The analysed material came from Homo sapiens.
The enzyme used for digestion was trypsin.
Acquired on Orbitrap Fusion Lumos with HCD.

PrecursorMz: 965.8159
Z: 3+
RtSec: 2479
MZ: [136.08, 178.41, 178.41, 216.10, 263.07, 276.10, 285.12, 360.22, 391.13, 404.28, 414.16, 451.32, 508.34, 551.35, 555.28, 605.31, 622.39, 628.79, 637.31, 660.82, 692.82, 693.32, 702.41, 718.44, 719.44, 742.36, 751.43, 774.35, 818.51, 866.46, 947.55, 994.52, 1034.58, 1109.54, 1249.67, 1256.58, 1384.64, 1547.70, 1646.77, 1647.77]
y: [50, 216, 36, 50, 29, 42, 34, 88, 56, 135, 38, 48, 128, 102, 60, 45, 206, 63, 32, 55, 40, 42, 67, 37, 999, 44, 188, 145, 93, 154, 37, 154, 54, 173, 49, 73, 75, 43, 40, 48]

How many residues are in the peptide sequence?
20 amino acid residues.

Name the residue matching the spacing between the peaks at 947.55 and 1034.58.
The spacing of 87.03 matches serine (S), whose residue mass is 87.03.

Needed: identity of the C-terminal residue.
Lysine, written K.

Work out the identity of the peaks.
y1 +K[TMTpro] (451.32); y2 +G (508.34); y4 +PN (719.44); y4(2+) (360.22); y5 +V (818.51); y6 +E (947.55); y7 +S (1034.58); y9 +SQ (1249.67); b1 +[TMTpro]-V (404.28); b2 +F (551.35); b3 +A (622.39); b4 +E (751.43); b5 +D (866.46); b6 +Q (994.52); b7 +D (1109.54); b8 +M[Oxidation] (1256.58); b9 +Q (1384.64); b10 +Y (1547.70); b11 +V (1646.77); y4-NH3 (702.41); int SQ (216.10); int DM[Oxidation] (263.07); int M[Oxidation]Q (276.10); int QDM[Oxidation] (391.13); imm. Y (136.08); b11 13C (1647.77)

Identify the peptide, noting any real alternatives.
[TMTpro]-VFAEDQDM[Oxidation]QYVSQSEVPNGK[TMTpro]
Estimated confidence: confident

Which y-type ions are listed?
y1, y2, y4, y5, y6, y7 and y9.

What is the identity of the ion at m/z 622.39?
The peak at m/z 622.39 belongs to b3, i.e. the first 3 residues (VFA), charge 1+.

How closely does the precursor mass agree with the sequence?
By calculation the m/z is 965.8157, which means an error of +0.2 ppm.

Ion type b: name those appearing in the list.
b1, b2, b3, b4, b5, b6, b7, b8, b9, b10 and b11.